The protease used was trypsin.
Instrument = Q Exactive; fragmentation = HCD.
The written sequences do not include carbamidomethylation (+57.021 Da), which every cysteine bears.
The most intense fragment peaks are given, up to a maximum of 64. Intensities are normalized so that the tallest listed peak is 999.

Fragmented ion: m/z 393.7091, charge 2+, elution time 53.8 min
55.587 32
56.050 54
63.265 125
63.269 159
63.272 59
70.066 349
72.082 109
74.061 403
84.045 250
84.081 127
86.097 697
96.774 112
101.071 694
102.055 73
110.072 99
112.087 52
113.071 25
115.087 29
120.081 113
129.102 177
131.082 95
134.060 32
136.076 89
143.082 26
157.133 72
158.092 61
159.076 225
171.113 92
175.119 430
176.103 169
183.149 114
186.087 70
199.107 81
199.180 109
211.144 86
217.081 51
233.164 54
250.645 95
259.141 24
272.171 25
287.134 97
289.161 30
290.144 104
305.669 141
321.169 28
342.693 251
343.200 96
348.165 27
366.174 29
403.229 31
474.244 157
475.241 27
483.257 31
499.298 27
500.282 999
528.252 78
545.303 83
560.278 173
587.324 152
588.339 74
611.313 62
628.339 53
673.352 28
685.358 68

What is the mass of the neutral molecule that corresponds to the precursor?
785.404 Da, obtained as 2 × (m/z − 1.00728).

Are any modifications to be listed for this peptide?
The answer is no.

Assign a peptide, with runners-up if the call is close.
TGQPLDR (confidence 99%)

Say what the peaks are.
175.12 (y1), 290.14 (y2), 403.23 (y3), 500.28 (y4), 250.65 (y4^2), 628.34 (y5), 685.36 (y6), 159.08 (b2), 287.13 (b3), 158.09 (y1-17), 483.26 (y4-17), 611.31 (y5-17), 305.67 (y5-18^2), 366.17 (b4-18), 74.06 (a1), 131.08 (a2), 259.14 (a3), 183.15 (PL-28 internal), 186.09 (GQ internal), 211.14 (PL internal), 70.07 (Imm-P), 84.05 (Imm-Q-17), 86.10 (Imm-L/I), 101.07 (Imm-Q), 112.09 (Imm-R-17)

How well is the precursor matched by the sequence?
Since the calculated m/z is 393.7089, the error works out to +0.6 ppm.